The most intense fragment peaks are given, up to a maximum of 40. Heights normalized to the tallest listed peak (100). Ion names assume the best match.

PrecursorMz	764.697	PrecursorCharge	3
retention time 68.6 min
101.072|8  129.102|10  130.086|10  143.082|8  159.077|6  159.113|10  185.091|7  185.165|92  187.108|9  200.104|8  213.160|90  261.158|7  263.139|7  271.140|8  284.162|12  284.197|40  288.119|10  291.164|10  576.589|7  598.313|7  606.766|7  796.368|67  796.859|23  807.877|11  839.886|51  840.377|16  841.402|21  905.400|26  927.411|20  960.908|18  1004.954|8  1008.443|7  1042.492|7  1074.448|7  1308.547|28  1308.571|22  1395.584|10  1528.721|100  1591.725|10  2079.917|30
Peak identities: {"y3 +SGK": 291.164, "y9": 1074.448, "y11 +PH": 1308.571, "y12 +S": 1395.584, "y14 +PV": 1591.725, "y14^2": 796.368, "y15^2 +S": 839.886, "y16^2 +M": 905.400, "y18^2 +AQ": 1004.954, "y19 +A": 2079.917, "b2 +VL": 213.160, "b3 +A": 284.197, "y1-18": 129.102, "y1-17": 130.086, "y2-17": 187.108, "y15-64^2": 807.877, "y17-17^2": 960.908, "a2": 185.165, "internal-AA": 143.082, "internal-SP": 185.091, "internal-AQ": 200.104, "internal-FL": 261.158, "internal-AAQ": 271.140, "internal-SPV": 284.162, "immonium Q": 101.072}
Ranking: {"VLAAQMSPVSPHFLC[+57.0215]M[+15.9949]SESGK": "fairly high"}
Elemental formula: C98H158N26O31S3
Calculated monoisotopic mass: 2291.0748 Da
Bonds covered: 9 of 20
Source protein: AT05261p (CG31652, Q58CJ1)
Organism: Drosophila melanogaster
Measured neutral mass: 2291.069 Da

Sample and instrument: Species of origin: Drosophila melanogaster. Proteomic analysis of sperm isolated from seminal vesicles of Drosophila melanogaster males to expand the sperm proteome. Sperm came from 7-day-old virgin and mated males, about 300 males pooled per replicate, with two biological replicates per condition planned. Sample conditions: strain: w1118; material: sperm from seminal vesicles; time: 7 days old; medium: cornmeal medium. Peptides were generated by digestion with trypsin. Source instrument: Q Exactive.